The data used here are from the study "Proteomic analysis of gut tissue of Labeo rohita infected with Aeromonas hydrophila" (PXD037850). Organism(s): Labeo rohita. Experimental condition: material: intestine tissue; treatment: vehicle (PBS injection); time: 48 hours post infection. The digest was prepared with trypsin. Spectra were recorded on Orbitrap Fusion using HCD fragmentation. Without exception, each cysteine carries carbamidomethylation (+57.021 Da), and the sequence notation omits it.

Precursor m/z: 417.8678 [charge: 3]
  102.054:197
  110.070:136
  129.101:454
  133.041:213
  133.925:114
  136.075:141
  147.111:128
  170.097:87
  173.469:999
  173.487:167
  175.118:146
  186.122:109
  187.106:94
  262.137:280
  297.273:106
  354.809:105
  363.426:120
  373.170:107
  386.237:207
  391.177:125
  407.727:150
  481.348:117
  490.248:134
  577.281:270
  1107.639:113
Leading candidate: KGTVECSVEDK 0.99
Modifications: only the fixed ones
Formula: C50H86N14O21S
Calculated mass: 1250.5813 Da
Error: +0.2 ppm
Intensity explained: 46%
Cleavages seen: 7 of 10
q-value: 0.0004
Neutral mass: 1250.582 Da
Order taken from the database: K1-G2, T3-V4, E5-C6
Peak annotations: y1-H2O (129.101) | y2 (262.137) | y5 (577.281) | imm C(cam) (133.041) | b4 (386.237) | imm E (102.054) | y4 (490.248) | y1 (147.111) | y3 (391.177) | b2 (186.122) | y3-H2O (373.170)